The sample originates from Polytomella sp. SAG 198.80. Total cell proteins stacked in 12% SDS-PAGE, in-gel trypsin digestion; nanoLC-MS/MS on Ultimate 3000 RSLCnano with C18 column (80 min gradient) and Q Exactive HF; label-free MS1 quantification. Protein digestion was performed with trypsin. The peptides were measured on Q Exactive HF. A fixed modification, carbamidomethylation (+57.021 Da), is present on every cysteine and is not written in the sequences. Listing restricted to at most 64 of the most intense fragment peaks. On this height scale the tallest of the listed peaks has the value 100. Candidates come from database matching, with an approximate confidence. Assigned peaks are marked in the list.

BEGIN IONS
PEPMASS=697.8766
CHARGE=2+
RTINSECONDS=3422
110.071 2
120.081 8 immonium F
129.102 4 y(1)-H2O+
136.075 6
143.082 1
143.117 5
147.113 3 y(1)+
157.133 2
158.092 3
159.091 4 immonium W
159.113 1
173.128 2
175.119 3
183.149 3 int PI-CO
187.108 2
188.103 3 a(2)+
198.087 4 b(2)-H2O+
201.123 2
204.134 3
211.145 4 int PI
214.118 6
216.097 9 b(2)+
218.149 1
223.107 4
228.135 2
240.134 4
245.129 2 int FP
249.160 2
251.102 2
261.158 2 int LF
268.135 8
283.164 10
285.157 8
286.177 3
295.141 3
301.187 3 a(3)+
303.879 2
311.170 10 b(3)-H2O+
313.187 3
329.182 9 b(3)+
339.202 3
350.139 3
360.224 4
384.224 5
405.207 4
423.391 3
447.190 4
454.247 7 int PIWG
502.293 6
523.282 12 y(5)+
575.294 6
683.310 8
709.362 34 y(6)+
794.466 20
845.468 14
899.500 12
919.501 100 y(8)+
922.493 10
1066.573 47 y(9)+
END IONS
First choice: NTLFPIWGFATK
ID confidence: 98%
Could also be: nothing close
PTMs: none; Elemental formula: C69H99N15O16; Calculated monoisotopic mass: 1393.7394 Da; Precursor error: -0.6 ppm; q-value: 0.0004; Protein: Dynein axonemal intermediate chain 4 (PPAR00522_LOCUS2338, A0A7S0ULV6); Residues: 96-107; Order taken from the database: N1-T2, P5-I6, G8-T11